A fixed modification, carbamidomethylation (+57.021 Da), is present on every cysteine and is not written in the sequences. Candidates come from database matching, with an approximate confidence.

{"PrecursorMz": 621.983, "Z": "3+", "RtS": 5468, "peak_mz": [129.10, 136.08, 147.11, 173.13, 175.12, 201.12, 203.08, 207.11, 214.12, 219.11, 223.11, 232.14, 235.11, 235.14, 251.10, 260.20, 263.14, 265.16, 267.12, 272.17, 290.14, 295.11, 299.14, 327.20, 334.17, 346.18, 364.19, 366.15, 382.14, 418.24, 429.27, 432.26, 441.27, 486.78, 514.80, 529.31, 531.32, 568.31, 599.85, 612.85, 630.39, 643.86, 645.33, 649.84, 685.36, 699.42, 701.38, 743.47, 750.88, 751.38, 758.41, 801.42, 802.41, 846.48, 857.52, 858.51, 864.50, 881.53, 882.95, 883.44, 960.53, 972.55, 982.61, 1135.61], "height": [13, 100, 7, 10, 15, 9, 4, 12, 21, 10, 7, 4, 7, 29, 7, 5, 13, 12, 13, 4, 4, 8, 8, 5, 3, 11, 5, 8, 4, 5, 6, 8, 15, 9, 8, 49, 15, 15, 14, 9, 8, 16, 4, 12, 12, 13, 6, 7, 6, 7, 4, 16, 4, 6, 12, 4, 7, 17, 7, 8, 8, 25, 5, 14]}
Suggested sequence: LSYMAYYN[Deamidated]NLVLKDR - 90%; LSYMAYYNN[Deamidated]LVLKDR - 10%
Too few site-determining ions to place the modification firmly.
Calculated monoisotopic mass: 1862.9237 Da; Matched intensity: 52%; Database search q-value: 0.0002; From protein: Vitellogenin (NEMVEDRAFT_v1g205229, A7S177); Species: Nematostella vectensis; Observed mass: 1862.927 Da; Stretches of unproven order: L1-S2
What each peak is for the leading candidate: 136.08 = Imm-Y, 173.13 = a2+, 175.12 = y1+, 201.12 = b2+, 203.08 = MA internal, 207.11 = AY-CO internal, 223.11 = SY-CO internal, 235.11 = AY internal, 251.10 = SY internal, 267.12 = YM-CO internal, 290.14 = y2+, 295.11 = YM internal, 327.20 = NLV internal, 346.18 = b3-H2O+, 364.19 = b3+, 366.15 = YMA internal, 382.14 = SYM internal, 418.24 = y3+, 429.27 = y7++, 486.78 = y8++, 531.32 = y4+, 568.31 = y9++, 630.39 = y5+, 649.84 = y10++, 685.36 = y11++, 743.47 = y6+, 750.88 = y12++, 751.38 = y12++ 13C, 857.52 = y7+, 972.55 = y8+, 1135.61 = y9+

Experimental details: Taxonomy: Nematostella vectensis. Proteins were digested with trypsin. Instrument: Q Exactive, HCD.